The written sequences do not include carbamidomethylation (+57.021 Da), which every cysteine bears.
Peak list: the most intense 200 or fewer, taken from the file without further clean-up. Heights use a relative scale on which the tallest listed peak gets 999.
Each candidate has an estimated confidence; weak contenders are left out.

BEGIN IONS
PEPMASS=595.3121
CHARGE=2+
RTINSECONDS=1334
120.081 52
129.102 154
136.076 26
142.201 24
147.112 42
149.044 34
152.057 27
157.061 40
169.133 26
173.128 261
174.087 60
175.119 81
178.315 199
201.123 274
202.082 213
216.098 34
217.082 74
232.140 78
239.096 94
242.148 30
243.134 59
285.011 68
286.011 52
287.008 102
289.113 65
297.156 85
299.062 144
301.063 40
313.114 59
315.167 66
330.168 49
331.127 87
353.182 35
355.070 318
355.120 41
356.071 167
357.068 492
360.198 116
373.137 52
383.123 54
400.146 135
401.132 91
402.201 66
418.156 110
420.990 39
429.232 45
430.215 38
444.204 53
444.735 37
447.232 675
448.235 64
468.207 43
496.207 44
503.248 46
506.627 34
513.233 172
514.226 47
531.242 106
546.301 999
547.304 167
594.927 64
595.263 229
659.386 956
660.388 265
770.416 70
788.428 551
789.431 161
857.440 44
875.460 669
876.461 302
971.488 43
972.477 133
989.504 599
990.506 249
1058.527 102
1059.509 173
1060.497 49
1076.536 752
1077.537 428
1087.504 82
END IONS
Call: ISNSEIVSQGR
Chance of being right: 0.99
PTMs: none; Precursor error: -0.2 ppm; Explained intensity: 74%; From protein: Mitochondrial import receptor subunit TOM9-2 (TOM9-2, Q9FNC9); Residues: 22-32; Species: Arabidopsis thaliana; Precursor neutral mass: 1188.610 Da
Ion assignments: 173.128 [a2]; 174.087 [int. SN-CO]; 175.119 [y1]; 201.123 [b2]; 202.082 [int. SN]; 216.098 [int. SQ]; 217.082 [int. SE]; 232.140 [y2]; 243.134 [int. EI]; 289.113 [int. SNS]; 297.156 [b3-H2O]; 313.114 [int. NSE-H2O]; 315.167 [b3]; 330.168 [int. SEI]; 331.127 [int. NSE]; 360.198 [y3]; 402.201 [b4]; 418.156 [int. SNSE]; 429.232 [y8-H2O++]; 447.232 [y4]; 448.235 [y4 isotope]; 503.248 [a5]; 513.233 [b5-H2O]; 531.242 [b5]; 546.301 [y5]; 547.304 [y5 isotope]; 659.386 [y6]; 660.388 [y6 isotope]; 770.416 [y7-H2O]; 788.428 [y7]; 789.431 [y7 isotope]; 875.460 [y8]; 876.461 [y8 isotope]; 971.488 [y9-H2O]; 972.477 [y9-NH3]; 989.504 [y9]; 990.506 [y9 isotope]; 1058.527 [y10-H2O]; 1059.509 [y10-NH3]; 1076.536 [y10]; 1077.537 [y10 isotope]

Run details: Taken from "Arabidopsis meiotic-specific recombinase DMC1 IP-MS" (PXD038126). The specimen is from Arabidopsis thaliana. Sample details: treatment: anti-FLAG immunoprecipitation. The peptides result from digestion with trypsin. Setup: Orbitrap Fusion Lumos, HCD.